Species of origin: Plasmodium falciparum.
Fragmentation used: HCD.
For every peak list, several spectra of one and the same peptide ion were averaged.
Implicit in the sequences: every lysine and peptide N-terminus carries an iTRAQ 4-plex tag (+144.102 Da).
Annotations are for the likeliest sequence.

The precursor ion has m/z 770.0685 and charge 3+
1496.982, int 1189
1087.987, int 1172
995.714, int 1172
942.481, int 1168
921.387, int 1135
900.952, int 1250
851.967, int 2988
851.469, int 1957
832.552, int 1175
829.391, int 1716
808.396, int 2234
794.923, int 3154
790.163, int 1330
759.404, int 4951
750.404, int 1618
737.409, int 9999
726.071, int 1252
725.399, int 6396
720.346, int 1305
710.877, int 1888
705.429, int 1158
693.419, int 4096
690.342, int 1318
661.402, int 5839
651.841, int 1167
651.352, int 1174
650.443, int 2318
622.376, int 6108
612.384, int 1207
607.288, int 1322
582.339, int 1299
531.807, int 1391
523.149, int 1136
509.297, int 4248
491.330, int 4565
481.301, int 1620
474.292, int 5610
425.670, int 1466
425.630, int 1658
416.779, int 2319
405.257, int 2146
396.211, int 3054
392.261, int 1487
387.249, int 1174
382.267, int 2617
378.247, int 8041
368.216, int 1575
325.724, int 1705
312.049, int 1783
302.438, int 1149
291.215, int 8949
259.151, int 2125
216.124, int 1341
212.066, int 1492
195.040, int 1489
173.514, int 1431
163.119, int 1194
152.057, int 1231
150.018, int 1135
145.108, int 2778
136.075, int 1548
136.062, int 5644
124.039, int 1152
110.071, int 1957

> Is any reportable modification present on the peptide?
Yes, as follows: phosphorylation on S12.

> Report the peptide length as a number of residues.
Residues: 16.

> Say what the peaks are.
291.215 (y1 +K), 378.247 (y2 +S), 650.443 (y3 +K), 325.724 (y3++), 382.267 (y4++ +I), 808.396 (y11++), 259.151 (b1 +N), 396.211 (b2 +H), 509.297 (b3 +I), 622.376 (b4 +L), 693.419 (b5 +A), 832.552 (y5-H3PO4), 416.779 (y5-H3PO4++), 474.292 (y6-H3PO4++), 531.807 (y7-H3PO4++), 710.877 (y10-H3PO4++), 759.404 (y11-H3PO4++), 794.923 (y12-H3PO4++), 851.469 (y13-H3PO4++), 368.216 (a2), 481.301 (a3), 737.409 (precursor-H3PO4+++), 110.071 (immonium H), 145.108 (tag ion), 851.967 (y13-H3PO4++ 13C)

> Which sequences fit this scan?
1) NHILAPTQEDDS(+79.97)IKSK (high, 99%)